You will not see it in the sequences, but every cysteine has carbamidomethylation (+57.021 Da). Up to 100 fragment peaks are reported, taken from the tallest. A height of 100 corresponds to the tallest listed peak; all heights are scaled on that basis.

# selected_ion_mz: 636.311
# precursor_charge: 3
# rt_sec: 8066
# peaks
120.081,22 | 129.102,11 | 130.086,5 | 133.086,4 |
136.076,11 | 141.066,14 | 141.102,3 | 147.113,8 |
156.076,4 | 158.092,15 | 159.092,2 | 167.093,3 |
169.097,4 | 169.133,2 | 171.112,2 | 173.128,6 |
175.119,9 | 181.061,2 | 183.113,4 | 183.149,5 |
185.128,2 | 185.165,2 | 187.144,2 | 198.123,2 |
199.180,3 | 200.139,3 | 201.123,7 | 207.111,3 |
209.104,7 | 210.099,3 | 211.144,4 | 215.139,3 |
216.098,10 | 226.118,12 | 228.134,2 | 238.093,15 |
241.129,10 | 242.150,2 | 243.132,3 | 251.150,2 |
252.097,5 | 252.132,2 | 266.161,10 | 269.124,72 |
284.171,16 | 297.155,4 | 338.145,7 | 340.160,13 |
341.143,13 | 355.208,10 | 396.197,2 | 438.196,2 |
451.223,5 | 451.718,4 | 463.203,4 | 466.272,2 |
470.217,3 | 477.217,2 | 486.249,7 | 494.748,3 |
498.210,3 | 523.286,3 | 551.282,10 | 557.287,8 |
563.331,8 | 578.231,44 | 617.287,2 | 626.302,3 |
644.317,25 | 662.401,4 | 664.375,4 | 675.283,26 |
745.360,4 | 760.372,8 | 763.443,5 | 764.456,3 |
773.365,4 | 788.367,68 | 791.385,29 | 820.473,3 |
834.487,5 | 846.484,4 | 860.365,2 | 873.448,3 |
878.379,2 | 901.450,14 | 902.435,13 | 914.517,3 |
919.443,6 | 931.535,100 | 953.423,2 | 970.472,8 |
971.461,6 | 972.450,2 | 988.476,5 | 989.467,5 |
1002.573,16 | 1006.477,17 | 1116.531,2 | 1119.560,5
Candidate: (carb)-GHPQDPLLSQFSAMAHK [near certain, 99%]
Mods: carbamylation on the N-terminus
Molecular formula: C83H127N25O25S
Explained intensity: 53%
Bonds covered: 14 of 16
Species: Homo sapiens
Precursor neutral mass: 1905.911 Da
Residues the ladder does not order: G1-H2, P3-Q4
Peaks accounted for: {"imm(F)": 120.081, "y1-H2O": 129.102, "y1-NH3": 130.086, "y1": 147.113, "LS-CO internal": 173.128, "LS-H2O internal": 183.113, "PL-CO internal": 183.149, "PQ-CO internal": 198.123, "LS internal": 201.123, "AH internal": 209.104, "a2": 210.099, "PL internal": 211.144, "SQ internal": 216.098, "PQ internal": 226.118, "b2": 238.093, "y2-H2O": 266.161, "y2": 284.171, "b6^2": 338.145, "PQD internal": 341.143, "y3": 355.208, "y7^2": 396.197, "PQDP internal": 438.196, "b4": 463.203, "y4": 486.249, "b9^2": 494.748, "y10-H2O^2": 551.282, "y5": 557.287, "b5": 578.231, "y6-H2O": 626.302, "y6": 644.317, "b6": 675.283, "a7": 760.372, "b7": 788.367, "y7": 791.385, "b8": 901.450, "y8": 919.443, "b9-H2O": 970.472, "b9-NH3": 971.461, "b9": 988.476, "y9": 1006.477, "y10": 1119.560}

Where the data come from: Material from Homo sapiens was analysed. Conditions of this sample: run type: fraction series; strain: HEK293; material: cells; dose: 250 µg peptide; fraction: 06. Peptides were produced with trypsin as the protease. Method used for fragmentation: HCD.